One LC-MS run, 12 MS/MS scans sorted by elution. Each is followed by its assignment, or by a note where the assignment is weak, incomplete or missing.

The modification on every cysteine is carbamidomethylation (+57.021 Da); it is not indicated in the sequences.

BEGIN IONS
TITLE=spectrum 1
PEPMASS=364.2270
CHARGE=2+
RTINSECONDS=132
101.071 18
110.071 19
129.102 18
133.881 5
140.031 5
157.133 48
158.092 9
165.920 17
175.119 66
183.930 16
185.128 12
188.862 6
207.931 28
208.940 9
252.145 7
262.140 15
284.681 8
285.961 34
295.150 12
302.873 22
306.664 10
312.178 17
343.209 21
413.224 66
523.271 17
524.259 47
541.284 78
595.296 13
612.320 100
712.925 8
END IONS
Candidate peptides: none found

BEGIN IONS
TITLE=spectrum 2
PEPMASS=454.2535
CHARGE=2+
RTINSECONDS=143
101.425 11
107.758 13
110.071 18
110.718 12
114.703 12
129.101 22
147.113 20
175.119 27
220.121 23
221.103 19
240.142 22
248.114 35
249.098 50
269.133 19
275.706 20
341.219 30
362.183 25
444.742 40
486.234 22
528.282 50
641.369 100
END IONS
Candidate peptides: no peptide assigned

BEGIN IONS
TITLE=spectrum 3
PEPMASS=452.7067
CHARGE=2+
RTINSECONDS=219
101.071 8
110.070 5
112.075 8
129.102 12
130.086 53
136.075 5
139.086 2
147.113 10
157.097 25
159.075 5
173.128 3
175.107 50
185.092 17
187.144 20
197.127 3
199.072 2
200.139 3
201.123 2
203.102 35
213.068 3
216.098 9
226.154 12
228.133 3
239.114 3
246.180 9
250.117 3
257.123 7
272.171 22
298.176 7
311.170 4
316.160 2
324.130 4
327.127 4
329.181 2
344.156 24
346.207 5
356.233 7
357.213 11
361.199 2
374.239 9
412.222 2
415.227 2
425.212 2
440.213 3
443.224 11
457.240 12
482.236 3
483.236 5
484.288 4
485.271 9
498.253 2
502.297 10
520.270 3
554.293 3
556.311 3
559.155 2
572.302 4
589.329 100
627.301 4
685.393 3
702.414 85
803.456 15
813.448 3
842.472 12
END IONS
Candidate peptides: no confident match

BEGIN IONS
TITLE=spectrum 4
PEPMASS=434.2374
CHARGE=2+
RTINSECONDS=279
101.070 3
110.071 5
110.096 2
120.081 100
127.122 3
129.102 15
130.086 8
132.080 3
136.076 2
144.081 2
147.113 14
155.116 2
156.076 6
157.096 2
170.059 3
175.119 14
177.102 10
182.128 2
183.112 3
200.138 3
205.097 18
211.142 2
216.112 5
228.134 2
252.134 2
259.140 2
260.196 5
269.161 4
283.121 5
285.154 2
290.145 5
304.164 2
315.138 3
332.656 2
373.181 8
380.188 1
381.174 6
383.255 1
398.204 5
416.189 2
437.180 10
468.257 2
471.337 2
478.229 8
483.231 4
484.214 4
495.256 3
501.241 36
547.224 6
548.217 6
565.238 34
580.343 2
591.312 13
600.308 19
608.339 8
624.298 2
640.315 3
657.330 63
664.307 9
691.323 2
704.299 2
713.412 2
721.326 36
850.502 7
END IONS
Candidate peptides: not identified

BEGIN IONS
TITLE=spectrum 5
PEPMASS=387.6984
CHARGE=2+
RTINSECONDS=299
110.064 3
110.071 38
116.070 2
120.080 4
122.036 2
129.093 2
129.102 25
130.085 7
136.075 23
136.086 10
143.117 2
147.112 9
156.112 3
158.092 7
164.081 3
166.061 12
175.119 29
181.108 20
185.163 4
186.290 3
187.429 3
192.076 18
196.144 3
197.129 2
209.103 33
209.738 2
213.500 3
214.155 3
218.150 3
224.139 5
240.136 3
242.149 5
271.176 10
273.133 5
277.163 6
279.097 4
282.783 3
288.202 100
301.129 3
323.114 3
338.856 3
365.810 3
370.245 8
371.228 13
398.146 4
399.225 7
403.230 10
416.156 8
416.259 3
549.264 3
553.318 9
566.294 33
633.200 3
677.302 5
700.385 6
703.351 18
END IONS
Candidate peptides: unknown

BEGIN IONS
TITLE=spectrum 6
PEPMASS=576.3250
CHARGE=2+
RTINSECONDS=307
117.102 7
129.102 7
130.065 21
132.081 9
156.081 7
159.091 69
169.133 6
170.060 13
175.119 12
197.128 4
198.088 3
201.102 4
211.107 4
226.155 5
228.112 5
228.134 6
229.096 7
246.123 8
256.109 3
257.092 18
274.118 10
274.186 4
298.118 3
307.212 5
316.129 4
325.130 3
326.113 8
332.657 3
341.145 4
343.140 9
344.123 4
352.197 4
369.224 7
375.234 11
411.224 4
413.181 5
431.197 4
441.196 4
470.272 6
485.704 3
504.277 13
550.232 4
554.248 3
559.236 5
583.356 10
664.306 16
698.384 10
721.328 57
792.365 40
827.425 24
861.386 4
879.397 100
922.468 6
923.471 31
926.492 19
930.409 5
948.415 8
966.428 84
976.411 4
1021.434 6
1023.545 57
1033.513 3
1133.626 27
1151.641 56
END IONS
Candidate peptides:
* KPVEDITPPR - near certain
Molecular formula: C51H86N14O16
Bond coverage: 8 of 9
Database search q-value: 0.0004
Residues whose order the peaks leave open: none
Fragment annotation: y1 at 175.119; b2 at 226.155; b3-H2O at 307.212; y3-NH3 at 352.197; y3 at 369.224; y4 at 470.272; y5 at 583.356; y6 at 698.384; y7 at 827.425; y8 at 926.492; y9 at 1023.545; precursor at 1151.641

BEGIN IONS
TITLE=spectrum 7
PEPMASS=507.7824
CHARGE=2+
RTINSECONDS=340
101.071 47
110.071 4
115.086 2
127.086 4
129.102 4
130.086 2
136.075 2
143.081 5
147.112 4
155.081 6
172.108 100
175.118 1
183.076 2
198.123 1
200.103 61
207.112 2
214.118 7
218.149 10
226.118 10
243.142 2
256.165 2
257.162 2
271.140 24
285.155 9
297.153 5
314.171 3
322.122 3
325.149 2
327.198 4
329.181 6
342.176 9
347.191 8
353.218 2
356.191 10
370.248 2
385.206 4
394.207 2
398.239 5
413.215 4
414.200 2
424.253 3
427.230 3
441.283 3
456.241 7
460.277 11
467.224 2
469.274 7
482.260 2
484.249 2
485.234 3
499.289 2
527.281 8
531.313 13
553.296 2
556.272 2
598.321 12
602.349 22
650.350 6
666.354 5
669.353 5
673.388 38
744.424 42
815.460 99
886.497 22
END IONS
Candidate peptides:
* QAAAQLDVAK - long shot
Fragment annotation: a1 at 101.071; int. AA-CO at 115.086; y1-H2O at 129.102; y1-NH3 at 130.086; int. AA at 143.081; y1 at 147.112; a2 at 172.108; b2-NH3 at 183.076; b2 at 200.103; int. AAA at 214.118; y2 at 218.149; a3 at 243.142; b3 at 271.140; b4-NH3 at 325.149; b4 at 342.176; int. QLDV at 456.241; y6 at 673.388; y7 at 744.424; y8 at 815.460; y9 at 886.497

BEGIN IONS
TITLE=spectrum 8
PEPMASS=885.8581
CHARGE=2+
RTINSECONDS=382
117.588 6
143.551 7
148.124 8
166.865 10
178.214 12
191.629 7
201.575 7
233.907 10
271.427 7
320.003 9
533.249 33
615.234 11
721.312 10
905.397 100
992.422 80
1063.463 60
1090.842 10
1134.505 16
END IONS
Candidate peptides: unassigned

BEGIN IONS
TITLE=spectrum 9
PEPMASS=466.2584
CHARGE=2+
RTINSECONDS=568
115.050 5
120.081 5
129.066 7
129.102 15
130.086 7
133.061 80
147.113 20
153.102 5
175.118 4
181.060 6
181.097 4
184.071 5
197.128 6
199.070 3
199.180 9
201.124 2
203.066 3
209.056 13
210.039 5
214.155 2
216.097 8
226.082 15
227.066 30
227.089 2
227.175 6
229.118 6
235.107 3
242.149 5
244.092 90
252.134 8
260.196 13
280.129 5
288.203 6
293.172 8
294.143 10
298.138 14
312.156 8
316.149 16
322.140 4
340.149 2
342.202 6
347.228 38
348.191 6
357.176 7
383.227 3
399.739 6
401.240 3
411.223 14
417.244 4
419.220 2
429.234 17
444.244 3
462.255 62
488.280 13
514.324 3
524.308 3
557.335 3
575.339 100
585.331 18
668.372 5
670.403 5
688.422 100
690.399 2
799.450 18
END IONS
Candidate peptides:
* DQIIDSLK - very likely
Molecular formula: C40H70N10O15
Bond coverage: 6 of 7
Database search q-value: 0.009
Residues whose order the peaks leave open: D1-Q2
Fragment annotation: y1-H2O at 129.102; y1-NH3 at 130.086; y1 at 147.113; int. II-CO at 199.180; int. SL at 201.124; int. DS at 203.066; int. QI-CO at 214.155; a2 at 216.097; b2-H2O at 226.082; b2-NH3 at 227.066; int. II at 227.175; int. ID at 229.118; int. QI at 242.149; b2 at 244.092; y2 at 260.196; int. IDS-H2O at 298.138; int. IDS at 316.149; b3-NH3 at 340.149; int. IID at 342.202; y3 at 347.228; b3 at 357.176; y7-H2O(2+) at 399.739; int. IIDS at 429.234; y4-H2O at 444.244; y4 at 462.255; y5 at 575.339; y6 at 688.422; y7-NH3 at 799.450

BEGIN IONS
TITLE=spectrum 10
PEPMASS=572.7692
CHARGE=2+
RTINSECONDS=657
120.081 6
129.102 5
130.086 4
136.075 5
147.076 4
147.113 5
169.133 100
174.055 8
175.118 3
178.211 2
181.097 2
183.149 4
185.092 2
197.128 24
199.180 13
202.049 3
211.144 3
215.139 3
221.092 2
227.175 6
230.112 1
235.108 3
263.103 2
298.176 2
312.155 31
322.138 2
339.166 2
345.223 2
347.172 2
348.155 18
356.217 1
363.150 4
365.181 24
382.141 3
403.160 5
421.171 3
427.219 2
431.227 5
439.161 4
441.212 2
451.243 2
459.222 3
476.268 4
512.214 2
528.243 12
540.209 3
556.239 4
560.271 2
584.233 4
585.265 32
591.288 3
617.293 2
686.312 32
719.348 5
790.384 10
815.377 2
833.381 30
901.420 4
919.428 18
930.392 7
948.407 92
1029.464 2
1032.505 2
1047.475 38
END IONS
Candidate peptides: unidentified

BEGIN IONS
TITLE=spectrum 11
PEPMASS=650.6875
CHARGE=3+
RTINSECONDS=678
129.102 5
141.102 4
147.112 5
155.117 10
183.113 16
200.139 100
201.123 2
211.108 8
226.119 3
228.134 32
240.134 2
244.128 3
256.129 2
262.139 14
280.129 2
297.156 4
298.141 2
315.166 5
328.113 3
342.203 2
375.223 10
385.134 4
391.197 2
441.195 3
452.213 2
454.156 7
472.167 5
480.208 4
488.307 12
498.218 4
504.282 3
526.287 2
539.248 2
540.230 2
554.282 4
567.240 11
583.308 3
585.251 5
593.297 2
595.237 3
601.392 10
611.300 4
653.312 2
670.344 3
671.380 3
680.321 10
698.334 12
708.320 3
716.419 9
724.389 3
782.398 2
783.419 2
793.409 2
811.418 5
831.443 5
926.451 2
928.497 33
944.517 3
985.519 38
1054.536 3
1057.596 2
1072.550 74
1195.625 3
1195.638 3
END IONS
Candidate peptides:
* DAKRPKISFSNIISDMK - toss-up
Fragment annotation: y1-H2O at 129.102; y1 at 147.112; y5(2+) at 297.156; b3-NH3 at 298.141; b3 at 315.166; y4 at 480.208; y5 at 593.297; y9 at 1054.536

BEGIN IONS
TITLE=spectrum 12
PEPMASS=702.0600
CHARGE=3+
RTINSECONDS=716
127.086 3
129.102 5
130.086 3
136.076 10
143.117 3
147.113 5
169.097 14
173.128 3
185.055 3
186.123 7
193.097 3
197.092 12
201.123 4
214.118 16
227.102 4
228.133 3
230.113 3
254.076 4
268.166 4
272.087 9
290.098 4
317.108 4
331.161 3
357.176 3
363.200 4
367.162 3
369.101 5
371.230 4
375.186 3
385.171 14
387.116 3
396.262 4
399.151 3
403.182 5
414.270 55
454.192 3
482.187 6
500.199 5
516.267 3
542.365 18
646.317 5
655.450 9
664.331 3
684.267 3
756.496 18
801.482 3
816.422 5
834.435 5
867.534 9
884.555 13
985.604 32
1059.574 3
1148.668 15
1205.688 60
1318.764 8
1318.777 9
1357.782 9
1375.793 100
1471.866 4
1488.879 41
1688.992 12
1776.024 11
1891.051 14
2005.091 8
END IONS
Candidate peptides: unassigned

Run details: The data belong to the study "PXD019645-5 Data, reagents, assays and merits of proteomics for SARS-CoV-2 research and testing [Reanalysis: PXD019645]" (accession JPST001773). Deep-scale proteomes of cell line models used in SARS-CoV-2 research (Calu-3, Caco-2, ACE2-transfected A549, Vero E6) and proteome changes upon viral infection of Vero E6 cells, reanalysed here. Cell lysate digested and fractionated offline (about 48 fractions); fractions analysed by LC-MS/MS on an Orbitrap Fusion Lumos, processed with MaxQuant. The digesting enzyme was trypsin. What were the spectra measured on? Orbitrap Fusion Lumos.